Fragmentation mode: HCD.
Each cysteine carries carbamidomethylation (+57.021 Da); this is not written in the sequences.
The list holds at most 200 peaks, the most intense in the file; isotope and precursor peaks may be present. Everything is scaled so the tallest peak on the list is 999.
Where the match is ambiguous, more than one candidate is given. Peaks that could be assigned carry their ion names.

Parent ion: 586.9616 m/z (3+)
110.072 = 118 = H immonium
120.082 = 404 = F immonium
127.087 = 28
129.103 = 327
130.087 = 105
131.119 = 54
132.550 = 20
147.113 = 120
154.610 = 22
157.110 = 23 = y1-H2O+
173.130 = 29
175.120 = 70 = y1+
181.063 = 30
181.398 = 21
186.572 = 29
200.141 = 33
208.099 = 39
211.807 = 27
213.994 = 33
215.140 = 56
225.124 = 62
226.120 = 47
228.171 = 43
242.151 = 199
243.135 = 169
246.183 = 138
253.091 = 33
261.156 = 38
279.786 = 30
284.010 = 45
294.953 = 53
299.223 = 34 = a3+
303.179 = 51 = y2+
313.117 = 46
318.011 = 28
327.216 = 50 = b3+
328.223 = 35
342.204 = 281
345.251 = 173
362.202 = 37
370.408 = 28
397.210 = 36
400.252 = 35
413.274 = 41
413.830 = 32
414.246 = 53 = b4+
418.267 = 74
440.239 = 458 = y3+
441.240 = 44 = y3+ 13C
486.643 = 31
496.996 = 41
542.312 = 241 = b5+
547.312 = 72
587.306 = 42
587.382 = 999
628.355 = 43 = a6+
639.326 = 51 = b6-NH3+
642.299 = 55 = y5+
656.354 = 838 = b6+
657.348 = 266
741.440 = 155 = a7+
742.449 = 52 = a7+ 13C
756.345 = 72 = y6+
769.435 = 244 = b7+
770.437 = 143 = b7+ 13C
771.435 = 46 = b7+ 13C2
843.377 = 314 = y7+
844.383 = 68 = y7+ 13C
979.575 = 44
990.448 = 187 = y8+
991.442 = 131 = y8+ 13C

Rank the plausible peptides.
{"RGLSQNLFSNSDHQR": "99%"}

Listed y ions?
y1, y2, y3, y5, y6, y7 and y8.

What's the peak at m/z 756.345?
The peak at m/z 756.345 belongs to y6+, i.e. the last 6 residues (NSDHQR), charge 1+.

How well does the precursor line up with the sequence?
We calculate m/z 586.9592, so the error is +4.1 ppm.

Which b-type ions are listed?
b3, b4, b5, b6 and b7.